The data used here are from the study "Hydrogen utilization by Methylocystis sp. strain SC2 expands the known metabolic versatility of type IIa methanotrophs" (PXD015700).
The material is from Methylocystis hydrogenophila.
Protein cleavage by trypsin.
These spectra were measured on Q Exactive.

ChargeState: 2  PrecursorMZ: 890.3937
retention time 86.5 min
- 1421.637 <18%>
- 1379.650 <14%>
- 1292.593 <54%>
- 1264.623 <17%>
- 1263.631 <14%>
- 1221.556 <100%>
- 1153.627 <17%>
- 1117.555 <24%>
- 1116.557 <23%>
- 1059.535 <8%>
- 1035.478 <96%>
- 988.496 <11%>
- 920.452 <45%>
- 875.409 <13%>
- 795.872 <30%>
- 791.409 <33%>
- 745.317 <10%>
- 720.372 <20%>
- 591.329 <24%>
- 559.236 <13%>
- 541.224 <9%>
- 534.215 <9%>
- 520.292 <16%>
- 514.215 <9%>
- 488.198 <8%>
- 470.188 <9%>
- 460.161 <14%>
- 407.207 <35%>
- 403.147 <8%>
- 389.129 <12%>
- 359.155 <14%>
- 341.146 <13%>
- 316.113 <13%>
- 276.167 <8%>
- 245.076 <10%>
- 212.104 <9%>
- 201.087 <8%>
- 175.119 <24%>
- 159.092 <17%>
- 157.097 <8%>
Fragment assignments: 175.12 -> y1 | 276.17 -> y2 | 407.21 -> y3 | 520.29 -> y4 | 591.33 -> y5 | 720.37 -> y6 | 791.41 -> y7 | 920.45 -> y8 | 1035.48 -> y9 | 1221.56 -> y10 | 1292.59 -> y11 | 1421.64 -> y12 | 157.10 -> b2 | 359.16 -> b4 | 488.20 -> b5 | 559.24 -> b6 | 745.32 -> b7 | 341.15 -> b4-H2O | 470.19 -> b5-H2O | 541.22 -> b6-H2O | 201.09 -> int EA | 245.08 -> int DE | 316.11 -> int DEA | 389.13 -> int GSDE | 403.15 -> int SDEA | 159.09 -> immonium W
Top hit: VGSDEAWDEAEAIMTR
Confidence: almost certain
Modified residues: none
Molecular formula: C74H114N20O29S
Calculated monoisotopic mass: 1778.7781 Da
Precursor mass error: -3.0 ppm
Intensity explained: 75%
Backbone bonds with an ion: 13 of 15
Order not fixed by the main ion series: V1-G2, S3-D4